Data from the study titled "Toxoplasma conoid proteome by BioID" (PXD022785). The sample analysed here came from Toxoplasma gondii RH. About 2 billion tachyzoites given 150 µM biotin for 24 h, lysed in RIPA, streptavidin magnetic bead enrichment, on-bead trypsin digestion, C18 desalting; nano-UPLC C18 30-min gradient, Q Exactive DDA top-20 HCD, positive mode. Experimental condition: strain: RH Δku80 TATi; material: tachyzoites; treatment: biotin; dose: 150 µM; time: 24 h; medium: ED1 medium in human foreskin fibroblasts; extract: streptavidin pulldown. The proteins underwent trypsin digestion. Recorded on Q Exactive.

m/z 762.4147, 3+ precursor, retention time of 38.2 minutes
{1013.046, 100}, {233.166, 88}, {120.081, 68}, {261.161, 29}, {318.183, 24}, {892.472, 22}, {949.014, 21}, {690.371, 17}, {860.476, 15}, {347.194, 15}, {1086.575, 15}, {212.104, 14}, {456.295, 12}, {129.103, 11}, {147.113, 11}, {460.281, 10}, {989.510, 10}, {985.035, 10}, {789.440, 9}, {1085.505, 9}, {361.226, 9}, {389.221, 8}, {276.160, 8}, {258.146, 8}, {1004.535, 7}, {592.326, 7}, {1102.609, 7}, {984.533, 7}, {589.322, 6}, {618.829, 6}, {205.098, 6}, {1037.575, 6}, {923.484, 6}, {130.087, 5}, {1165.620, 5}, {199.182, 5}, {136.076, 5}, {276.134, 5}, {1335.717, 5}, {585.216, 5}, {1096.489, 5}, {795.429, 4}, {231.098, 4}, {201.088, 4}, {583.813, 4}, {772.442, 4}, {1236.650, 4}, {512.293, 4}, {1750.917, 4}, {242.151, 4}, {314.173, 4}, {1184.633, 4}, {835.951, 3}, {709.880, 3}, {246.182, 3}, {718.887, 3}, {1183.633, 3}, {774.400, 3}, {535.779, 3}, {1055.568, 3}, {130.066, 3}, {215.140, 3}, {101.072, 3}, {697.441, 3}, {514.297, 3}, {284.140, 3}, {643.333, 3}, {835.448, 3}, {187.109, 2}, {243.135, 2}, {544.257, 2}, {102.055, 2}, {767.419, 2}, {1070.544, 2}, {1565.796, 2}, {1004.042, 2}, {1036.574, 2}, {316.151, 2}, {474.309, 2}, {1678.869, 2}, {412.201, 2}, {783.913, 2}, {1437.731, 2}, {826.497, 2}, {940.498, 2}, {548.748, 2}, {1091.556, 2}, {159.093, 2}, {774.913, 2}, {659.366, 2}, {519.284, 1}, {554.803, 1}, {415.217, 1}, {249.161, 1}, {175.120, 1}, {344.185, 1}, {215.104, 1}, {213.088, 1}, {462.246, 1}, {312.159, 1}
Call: LFGAINRPWQLEAVTELAEK - confident
Modifications: none | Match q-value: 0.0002 | Observed mass: 2284.222 Da
Ions assigned: y18++ 1013.046, a2 233.166, immonium F 120.081, b2 261.161, b3 318.183, y15++ 892.472, y16++ 949.014, y6 690.371, y8 860.476, y3 347.194, y19++ 1086.575, y1-H2O 129.103, y1 147.113, y4 460.281, y9 989.510, y17++ isotope 985.035, y7 789.440, a4 361.226, b4 389.221, y2 276.160, y2-H2O 258.146, y18-NH3++ 1004.535, b10++ 592.326, y10 1102.609, y17++ 984.533, y5 589.322, int FG 205.098, b9-H2O 1037.575, y1-NH3 130.087, b10-H2O 1165.620, int FGA 276.134, int TE 231.098, int EA 201.088, b10-NH3++ 583.813, b7 772.442, int QL 242.151, int LEA 314.173, b10 isotope 1184.633, y14++ isotope 835.951, b10 1183.633, b9 1055.568, y2-NH3++ 130.066, int LE-CO 215.140, immonium Q 101.072, int PW 284.140, y14++ 835.448, int LE 243.135, immonium E 102.055, y18-H2O++ 1004.042, int PWQ 412.201, y16-NH3++ 940.498, immonium W 159.093, b9-H2O++ 519.284, int TELA 415.217, int TEL 344.185, int TE-H2O 213.088